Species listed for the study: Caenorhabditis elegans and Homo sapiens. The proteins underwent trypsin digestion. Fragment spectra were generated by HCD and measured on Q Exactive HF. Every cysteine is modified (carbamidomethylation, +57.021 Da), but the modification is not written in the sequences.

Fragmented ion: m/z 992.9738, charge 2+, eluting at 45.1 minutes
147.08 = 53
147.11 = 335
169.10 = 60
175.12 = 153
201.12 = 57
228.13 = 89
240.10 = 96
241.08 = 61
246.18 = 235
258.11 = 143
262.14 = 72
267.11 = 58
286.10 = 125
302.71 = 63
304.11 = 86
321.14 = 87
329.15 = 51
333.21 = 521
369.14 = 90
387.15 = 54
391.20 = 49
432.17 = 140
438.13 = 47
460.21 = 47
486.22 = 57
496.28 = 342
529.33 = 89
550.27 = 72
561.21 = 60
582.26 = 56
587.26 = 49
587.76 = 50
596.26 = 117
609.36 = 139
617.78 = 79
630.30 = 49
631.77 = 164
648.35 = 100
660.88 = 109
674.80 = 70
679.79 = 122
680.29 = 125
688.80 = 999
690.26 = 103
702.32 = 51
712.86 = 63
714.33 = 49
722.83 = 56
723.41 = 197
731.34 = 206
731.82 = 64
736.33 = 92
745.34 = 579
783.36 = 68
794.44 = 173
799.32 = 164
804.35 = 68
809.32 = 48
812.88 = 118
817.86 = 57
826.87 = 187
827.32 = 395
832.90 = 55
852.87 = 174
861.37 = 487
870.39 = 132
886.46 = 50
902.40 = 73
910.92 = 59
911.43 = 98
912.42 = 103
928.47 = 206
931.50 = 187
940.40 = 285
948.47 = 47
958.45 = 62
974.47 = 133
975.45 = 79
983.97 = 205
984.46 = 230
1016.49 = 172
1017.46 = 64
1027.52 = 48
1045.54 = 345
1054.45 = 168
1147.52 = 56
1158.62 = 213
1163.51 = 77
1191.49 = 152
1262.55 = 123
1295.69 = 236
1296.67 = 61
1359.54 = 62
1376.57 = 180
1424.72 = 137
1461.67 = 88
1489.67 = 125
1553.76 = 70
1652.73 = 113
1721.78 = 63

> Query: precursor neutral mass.
From (m/z − 1.00728) × 2 we get 1983.933 Da.

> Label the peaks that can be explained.
mz,ion
147.08,a2
147.11,y1
228.13,int IN
240.10,int EQ-H2O
246.18,y2
258.11,int EQ
286.10,b3-H2O
304.11,b3
333.21,y3
369.14,int EQE-H2O
387.15,int EQE
391.20,int NLY
432.17,b4
496.28,y4
561.21,b5
587.26,b10-H2O++
587.76,b10-H2O++ M+1
596.26,b10++
609.36,y5
631.77,b11++
648.35,y11++
679.79,b12-H2O++
680.29,b12-NH3++
688.80,b12++
690.26,b6
712.86,y12++
723.41,y6
736.33,b13-H2O++
745.34,b13++
794.44,y7
799.32,a7
809.32,b7-H2O
817.86,b14-H2O++
826.87,b14++
827.32,b7
832.90,y14-NH3++
861.37,b15-H2O++
870.39,b15++
910.92,b16-H2O++
911.43,b16-H2O++ M+1
931.50,y8
940.40,b8
983.97,precursor-H2O++
984.46,precursor-NH3++
1027.52,y9-H2O
1045.54,y9
1054.45,b9
1158.62,y10
1163.51,a10
1191.49,b10
1262.55,b11
1295.69,y11
1359.54,b12-NH3
1376.57,b12
1424.72,y12
1461.67,a13
1489.67,b13
1553.76,y13
1652.73,b14
1721.78,b15-H2O

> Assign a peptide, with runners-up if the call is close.
SSEQEEHINHANLYSVK, 99%

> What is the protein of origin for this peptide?
Apyrase apy-1 (apy-1, Q19202, Caenorhabditis elegans), residues 32 to 48.